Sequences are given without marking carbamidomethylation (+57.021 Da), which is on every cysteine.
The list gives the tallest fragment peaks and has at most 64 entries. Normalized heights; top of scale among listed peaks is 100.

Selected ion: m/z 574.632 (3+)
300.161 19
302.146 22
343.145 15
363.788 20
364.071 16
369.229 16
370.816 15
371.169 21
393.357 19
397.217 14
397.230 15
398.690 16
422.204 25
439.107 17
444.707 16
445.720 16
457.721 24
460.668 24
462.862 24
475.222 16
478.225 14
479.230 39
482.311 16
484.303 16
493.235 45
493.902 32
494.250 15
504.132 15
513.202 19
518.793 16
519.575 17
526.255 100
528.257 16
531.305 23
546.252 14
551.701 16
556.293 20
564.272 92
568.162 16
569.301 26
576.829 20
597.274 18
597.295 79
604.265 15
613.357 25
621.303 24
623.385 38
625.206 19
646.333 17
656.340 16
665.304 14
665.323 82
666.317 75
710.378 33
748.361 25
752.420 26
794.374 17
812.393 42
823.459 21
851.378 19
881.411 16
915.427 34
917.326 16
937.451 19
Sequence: LLPWLEASFTAASMGK
Assignment confidence: almost certain
Alternatives: -
Modifications: none | Calculated mass: 1720.8858 Da | Cleavages seen: 9 of 15 | Stretches of unproven order: P3-L5, S13-K16
Fragment annotation:
397.22	LPW internal
422.20	y4
475.22	y5-H2O
493.24	y5
564.27	y6
597.30	PWLEA internal
623.39	b5
665.32	y7
748.36	y14^2+
752.42	b6
794.37	y8-H2O
812.39	y8
823.46	b7
881.41	y9-H2O

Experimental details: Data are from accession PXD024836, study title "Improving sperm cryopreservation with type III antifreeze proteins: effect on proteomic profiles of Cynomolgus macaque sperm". Sample conditions: organism: Macaca fascicularis; material: sperm. Proteins were subjected to digestion with trypsin. MS/MS acquired on timsTOF Pro.